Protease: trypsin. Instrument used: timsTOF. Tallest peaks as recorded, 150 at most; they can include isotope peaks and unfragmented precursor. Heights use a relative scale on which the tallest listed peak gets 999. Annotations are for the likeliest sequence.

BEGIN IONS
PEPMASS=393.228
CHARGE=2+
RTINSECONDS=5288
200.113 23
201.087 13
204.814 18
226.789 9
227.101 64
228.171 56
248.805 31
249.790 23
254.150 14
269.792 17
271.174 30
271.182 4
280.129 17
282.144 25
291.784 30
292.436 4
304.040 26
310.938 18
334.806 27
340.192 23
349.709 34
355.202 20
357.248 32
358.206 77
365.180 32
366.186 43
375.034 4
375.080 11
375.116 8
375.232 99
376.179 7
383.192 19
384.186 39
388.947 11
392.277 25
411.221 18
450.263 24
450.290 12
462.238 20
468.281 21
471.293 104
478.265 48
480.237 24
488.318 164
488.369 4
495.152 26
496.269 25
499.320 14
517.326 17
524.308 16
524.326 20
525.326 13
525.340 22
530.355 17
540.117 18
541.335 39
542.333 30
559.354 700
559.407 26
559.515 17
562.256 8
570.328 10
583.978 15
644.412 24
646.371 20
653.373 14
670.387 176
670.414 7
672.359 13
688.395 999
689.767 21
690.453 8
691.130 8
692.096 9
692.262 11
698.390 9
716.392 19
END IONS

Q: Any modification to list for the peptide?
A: No reportable modification.

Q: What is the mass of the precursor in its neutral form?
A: 784.441 Da, i.e. (m/z − 1.00728) × 2.

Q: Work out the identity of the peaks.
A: 375.23 y3+ +SLR | 488.32 y4+ +L | 559.35 y5+ +A | 688.40 y6+ +E | 227.10 b2+ +PE | 411.22 b4+ +AL | 271.17 y2-NH3+ | 358.21 y3-NH3+ | 471.29 y4-NH3+ | 541.34 y5-H2O+ | 670.39 y6-H2O+ | 280.13 b3-H2O+ | 480.24 b5-H2O+ | 201.09 internal EA

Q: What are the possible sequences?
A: PEALSLR, probability 95%

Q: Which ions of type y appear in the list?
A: y3, y4, y5 and y6.

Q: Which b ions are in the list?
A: b2 and b4.